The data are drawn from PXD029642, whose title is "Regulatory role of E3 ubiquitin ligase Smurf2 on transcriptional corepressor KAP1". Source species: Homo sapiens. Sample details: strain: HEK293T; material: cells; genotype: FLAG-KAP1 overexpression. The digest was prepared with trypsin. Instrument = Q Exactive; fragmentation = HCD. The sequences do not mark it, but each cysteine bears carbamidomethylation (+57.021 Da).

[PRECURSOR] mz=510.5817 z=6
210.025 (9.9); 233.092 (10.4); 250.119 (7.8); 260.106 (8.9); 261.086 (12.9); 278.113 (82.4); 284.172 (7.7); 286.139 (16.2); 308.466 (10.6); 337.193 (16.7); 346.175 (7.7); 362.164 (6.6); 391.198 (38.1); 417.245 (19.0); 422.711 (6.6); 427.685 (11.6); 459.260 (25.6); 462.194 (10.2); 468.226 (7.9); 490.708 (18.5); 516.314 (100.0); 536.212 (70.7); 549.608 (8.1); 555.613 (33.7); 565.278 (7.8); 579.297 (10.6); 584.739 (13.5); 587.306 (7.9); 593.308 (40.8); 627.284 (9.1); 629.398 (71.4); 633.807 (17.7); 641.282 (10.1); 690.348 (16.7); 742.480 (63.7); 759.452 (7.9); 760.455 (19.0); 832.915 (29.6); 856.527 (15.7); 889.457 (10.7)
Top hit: KAHPCEMCGPILGDILHVADHQGTHHK
Confidence in the match: confident
Mods: only the fixed ones
Elemental formula: C130H204N42O38S3
Calculated mass: 3057.4484 Da
Error: -0.6 ppm
Bond coverage: 13 of 26
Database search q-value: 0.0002
Assignments:
b9++: 536.212
y16+++: 593.308
y15+++: 555.613
y15++: 832.915
y11++: 633.807
y12++: 690.348
b3+: 337.193
internal-LGD: 286.139
b10++: 584.739
b7++: 427.685
y16++: 889.457
y5+: 579.297
b11++: 641.282
y10++: 565.278
y2+: 284.172
y7++: 422.711
b6++: 362.164